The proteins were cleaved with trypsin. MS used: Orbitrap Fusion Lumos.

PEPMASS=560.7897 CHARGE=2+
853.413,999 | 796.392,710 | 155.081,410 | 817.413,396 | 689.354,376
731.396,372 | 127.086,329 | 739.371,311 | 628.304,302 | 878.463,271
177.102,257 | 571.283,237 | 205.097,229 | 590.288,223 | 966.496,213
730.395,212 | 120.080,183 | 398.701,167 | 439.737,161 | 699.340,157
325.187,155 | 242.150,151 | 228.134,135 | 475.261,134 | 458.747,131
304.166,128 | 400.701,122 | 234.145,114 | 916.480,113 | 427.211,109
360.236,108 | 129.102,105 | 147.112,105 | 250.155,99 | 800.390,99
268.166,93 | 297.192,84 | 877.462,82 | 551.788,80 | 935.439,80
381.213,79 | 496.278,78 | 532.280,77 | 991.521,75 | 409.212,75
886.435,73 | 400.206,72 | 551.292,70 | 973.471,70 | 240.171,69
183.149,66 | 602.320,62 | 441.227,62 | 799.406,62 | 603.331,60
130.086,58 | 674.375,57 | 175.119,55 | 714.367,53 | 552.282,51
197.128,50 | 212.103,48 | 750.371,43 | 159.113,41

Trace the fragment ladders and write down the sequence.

Precursor m/z 560.7897 at 2+ works out to 1119.565 Da neutral mass.

Here is the y series, read from the C-terminus and starting from water plus a proton (19.018):
y1 147.112: +128.094 = K
y3 360.236: +213.124 = possibly G + R, or N + V
y4 475.261: +115.025 = D
y5 590.288: +115.027 = D
y6 689.354: +99.066 = V
y7 817.413: +128.059 = Q
y8 916.480: +99.067 = V
From the final y ion to the full peptide (MH+): 204.09 = possibly F + G

b-ion ladder, read starting at the N-terminus, from a single proton (1.007):
b2 205.097: +204.090 = possibly F + G
b3 304.166: +99.069 = V

So far the sequence reads [204.090]VQVDD[213.124]K, with masses in place of the unread parts.

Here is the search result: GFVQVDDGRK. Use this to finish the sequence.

GF accounts for the 204.090 gap (calc. 204.090).
GR accounts for the 213.124 gap (calc. 213.123).
Whole peptide: calculated 1119.567 Da, measured 1119.565.

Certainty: 99%
Ion assignments: 817.413 y7, 689.354 y6, 628.304 b6-H2O, 177.102 a2, 205.097 b2, 590.288 y5, 120.080 immonium F, 475.261 y4, 458.747 y8 2+, 304.166 b3, 400.701 y7-NH3 2+, 916.480 y8, 360.236 y3, 129.102 y1-H2O, 147.112 y1, 800.390 y7-NH3, 551.788 precursor-H2O 2+, 532.280 y9 2+, 409.212 y7 2+, 400.206 y7-H2O 2+, 799.406 y7-H2O, 130.086 y1-NH3, 552.282 precursor-NH3 2+